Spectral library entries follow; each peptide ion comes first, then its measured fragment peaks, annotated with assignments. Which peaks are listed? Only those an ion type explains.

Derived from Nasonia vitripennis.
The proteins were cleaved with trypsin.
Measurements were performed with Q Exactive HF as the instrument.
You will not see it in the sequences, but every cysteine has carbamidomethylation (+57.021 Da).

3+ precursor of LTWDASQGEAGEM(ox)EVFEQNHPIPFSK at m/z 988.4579
215.139	25	b2
234.145	13	y2
302.113	21	internal-WD
373.149	14	internal-WDA
383.203	12	b3-H2O
403.161	21	internal-TWD
461.243	8	y4-NH3
474.197	12	internal-TWDA
478.266	100	y4
516.247	15	b4
569.270	10	b5-H2O
656.297	9	b6-H2O
688.403	45	y6
825.457	10	y7
939.496	12	y8
952.952	15	y16++
1067.557	12	y9
1081.493	46	y19++
1136.513	11	y20-H2O++
1137.012	17	y20-NH3++
1145.516	13	y20++
1157.042	12	y21-CH4SO++
1180.547	12	y21-NH3++
1189.049	29	y21++
1192.557	10	y22-CH4SO++
1196.606	22	y10
1216.065	5	y22-NH3++
1216.557	10	y22-NH3++ 13C
1224.553	20	y22++
1273.554	9	y23-NH3++
1282.063	18	y23++
1343.674	44	y11
1442.752	16	y12
1571.778	11	y13
1718.805	5	y14
Probability correct: 99%

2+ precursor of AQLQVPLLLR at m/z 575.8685
84.045	11	imm. Q-NH3
86.097	100	imm. L/I
101.071	8	imm. Q
175.119	13	y1
183.076	15	b2-NH3
200.103	50	b2
313.186	8	b3
341.218	4	internal-LQV
611.422	44	y5
710.491	21	y6
838.551	22	y7
951.633	24	y8
Probability correct: 99%